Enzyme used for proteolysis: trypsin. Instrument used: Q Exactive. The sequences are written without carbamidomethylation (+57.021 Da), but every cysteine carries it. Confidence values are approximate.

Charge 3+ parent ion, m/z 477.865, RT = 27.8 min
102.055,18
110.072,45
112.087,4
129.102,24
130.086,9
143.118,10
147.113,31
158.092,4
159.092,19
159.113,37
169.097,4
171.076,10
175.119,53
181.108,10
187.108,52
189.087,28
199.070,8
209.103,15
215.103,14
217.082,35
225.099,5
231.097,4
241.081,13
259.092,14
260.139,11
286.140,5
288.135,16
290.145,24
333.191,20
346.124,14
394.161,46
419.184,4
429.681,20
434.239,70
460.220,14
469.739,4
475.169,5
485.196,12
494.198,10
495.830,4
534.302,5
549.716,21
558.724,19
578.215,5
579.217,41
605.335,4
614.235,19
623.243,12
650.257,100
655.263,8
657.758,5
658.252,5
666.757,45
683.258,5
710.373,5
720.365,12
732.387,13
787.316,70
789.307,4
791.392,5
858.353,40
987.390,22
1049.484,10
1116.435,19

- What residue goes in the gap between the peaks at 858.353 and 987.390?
  The gap amounts to 129.037; the matching residue is glutamate (E) at residue mass 129.043.

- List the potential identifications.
  VSEEEAHACEDR 0.99

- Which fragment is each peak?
    175.119 y1+
  290.145 y2+
  419.184 y3+
  579.217 y4+
  650.257 y5+
  787.316 y6+
  394.161 y6++
  858.353 y7+
  429.681 y7++
  987.390 y8+
  494.198 y8++
  1116.435 y9+
  558.724 y9++
  623.243 y10++
  666.757 y11++
  187.108 b2+
  158.092 y1-NH3+
  485.196 y8-H2O++
  549.716 y9-H2O++
  614.235 y10-H2O++
  657.758 y11-H2O++
  658.252 y11-NH3++
  169.097 b2-H2O+
  159.113 a2+
  181.108 internal AH-CO
  189.087 internal SE-CO
  199.070 internal SE-H2O
  209.103 internal AH
  217.082 internal SE
  231.097 internal EE-CO
  241.081 internal EE-H2O
  259.092 internal EE
  346.124 internal SEE
  475.169 internal SEEE
  102.055 Imm-E
  110.072 Imm-H
  112.087 Imm-R-NH3

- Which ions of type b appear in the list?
  b2.

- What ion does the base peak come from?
  The peak at m/z 650.257 is the ion y5+, which here means the last 5 residues (ACEDR), charge 1+.

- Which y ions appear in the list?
  y1, y2, y3, y4, y5, y6, y7, y8, y9, y10 and y11.